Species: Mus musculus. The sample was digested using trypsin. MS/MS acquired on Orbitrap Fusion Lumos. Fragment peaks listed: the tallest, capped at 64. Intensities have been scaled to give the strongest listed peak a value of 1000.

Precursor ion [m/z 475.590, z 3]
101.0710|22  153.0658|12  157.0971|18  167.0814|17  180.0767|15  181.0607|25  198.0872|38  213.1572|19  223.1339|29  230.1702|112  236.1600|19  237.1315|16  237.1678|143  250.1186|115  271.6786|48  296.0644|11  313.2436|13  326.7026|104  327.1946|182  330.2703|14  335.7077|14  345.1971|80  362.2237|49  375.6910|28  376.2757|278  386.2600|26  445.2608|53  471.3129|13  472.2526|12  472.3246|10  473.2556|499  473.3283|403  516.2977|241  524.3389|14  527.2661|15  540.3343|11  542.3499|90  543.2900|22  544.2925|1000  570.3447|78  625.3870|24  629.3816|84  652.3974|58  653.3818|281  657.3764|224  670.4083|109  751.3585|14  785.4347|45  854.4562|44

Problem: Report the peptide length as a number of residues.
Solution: Its length is 8 residues.

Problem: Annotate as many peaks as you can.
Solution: 376.2757 y1 +K[+229.1629], 473.3283 y2 +P, 237.1678 y2^2, 345.1971 b1 +[+229.1629]-D, 473.2556 b2 +Q, 544.2925 b3 +A, 657.3764 b4 +I, 785.4347 b5 +Q, 542.3499 y3-98, 271.6786 y3-98^2, 670.4083 y4-98, 751.3585 y4-17, 335.7077 y4-98^2, 375.6910 y4-18^2, 527.2661 b3-17, 854.4562 b6-98, 445.2608 a2, 516.2977 a3, 629.3816 a4, 296.0644 int. QS[+79.9663], 101.0710 Imm-Q, 230.1702 whole tag

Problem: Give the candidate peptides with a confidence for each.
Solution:
1. [+229.1629]-DQAIQS[+79.9663]PK[+229.1629] (0.99)

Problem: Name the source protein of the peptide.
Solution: Isoform 3 of Titin (Ttn, A2ASS6-3), residues 4093 to 4100.

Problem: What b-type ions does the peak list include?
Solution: b1, b2, b3, b4 and b5.

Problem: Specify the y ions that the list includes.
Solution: y1 and y2.